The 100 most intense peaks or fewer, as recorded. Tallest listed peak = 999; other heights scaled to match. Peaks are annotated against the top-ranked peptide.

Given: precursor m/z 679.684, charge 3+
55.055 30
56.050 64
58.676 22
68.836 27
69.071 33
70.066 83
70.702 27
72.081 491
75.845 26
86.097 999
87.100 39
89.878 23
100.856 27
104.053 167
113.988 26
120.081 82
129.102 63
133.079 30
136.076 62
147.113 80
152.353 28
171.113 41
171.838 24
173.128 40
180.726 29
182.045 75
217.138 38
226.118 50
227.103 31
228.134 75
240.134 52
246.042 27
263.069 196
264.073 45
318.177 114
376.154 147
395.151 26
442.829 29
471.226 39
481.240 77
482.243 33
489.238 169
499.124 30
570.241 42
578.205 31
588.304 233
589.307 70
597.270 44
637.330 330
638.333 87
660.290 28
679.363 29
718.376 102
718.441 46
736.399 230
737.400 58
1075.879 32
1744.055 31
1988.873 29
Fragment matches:
147.113  y(1) +K
318.177  y(3) +NG
481.240  y(4) +Y
637.330  y(6) +GV
736.399  y(7) +V
263.069  b(2) +DM(ox)
376.154  b(3) +I
489.238  b(4) +I
588.304  b(5) +V
129.102  y(1)-H2O
471.226  b(4)-H2O
171.113  internal IG
227.103  internal PE
70.066  P immonium
72.081  V immonium
86.097  L/I immonium
104.053  M immonium
136.076  Y immonium
87.100  L/I immonium isotope
264.073  b(2) isotope
482.243  y(4) isotope
589.307  b(5) isotope
638.333  y(6) isotope
737.400  y(7) isotope
Peptide candidates: {"DM(ox)IIVPEMIGSVVGVYNGK": "firm, 99%"}
PTMs: oxidation on M2 | Chemical formula: C90H149N21O28S2 | Calculated monoisotopic mass: 2036.0322 Da | Bonds covered: 9 of 18 | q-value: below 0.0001 | Organism: Cryptococcus neoformans

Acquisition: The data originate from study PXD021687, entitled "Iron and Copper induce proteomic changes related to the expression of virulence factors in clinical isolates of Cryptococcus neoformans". The sample was taken from Cryptococcus neoformans VNI. Conditions of this sample: strain: clinical isolate 2807 (VNI); material: cytoplasmic protein extract of yeast cells; medium: minimal medium. Protein cleavage by trypsin. Measurements were performed with Q Exactive HF as the instrument.